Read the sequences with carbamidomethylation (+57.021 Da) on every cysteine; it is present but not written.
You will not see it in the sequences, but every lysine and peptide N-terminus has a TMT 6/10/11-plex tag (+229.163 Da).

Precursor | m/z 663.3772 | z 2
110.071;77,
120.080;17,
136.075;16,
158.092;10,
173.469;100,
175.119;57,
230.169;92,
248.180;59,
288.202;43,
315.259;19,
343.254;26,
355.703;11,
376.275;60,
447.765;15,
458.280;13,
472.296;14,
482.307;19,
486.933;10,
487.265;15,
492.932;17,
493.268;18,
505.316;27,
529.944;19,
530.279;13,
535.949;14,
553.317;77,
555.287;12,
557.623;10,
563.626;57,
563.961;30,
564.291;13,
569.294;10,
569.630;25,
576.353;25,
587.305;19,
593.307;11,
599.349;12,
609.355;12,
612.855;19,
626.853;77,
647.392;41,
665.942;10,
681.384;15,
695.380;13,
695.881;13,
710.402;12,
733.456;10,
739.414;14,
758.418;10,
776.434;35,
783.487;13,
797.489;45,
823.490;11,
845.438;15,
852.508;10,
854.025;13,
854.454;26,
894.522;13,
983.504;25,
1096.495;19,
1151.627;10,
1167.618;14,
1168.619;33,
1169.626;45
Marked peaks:
mz,ion
175.12,y1
854.45,y7
983.50,y8
343.25,b1
472.30,b2
609.36,b3
710.40,b4
355.70,b4²⁺
823.49,b5
894.52,b6
447.77,b6²⁺
158.09,y1-NH3
315.26,a1
110.07,imm(H)
230.17,cleaved tag
Rank 1: IEHTIAWAR 99%
Modified residues: only the fixed ones; Elemental formula: C58[13C]4H97N16[15N]O15; Calculated monoisotopic mass: 1324.7455 Da; Precursor error: -4.2 ppm; Measured neutral mass: 1324.740 Da; Order not shown by the fragments: W7-A8

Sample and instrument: The analysed material came from Thermochaetoides thermophila. Recorded for this sample: strain: CGMCC 3.17990; material: mycelium; medium: CCM medium; time: 3 days growth; temperature: 30, 50 and 55 °C mixed in one TMT set; fraction: 16. Peptides were produced with trypsin as the protease. How were the spectra acquired? On Q Exactive Plus, using HCD.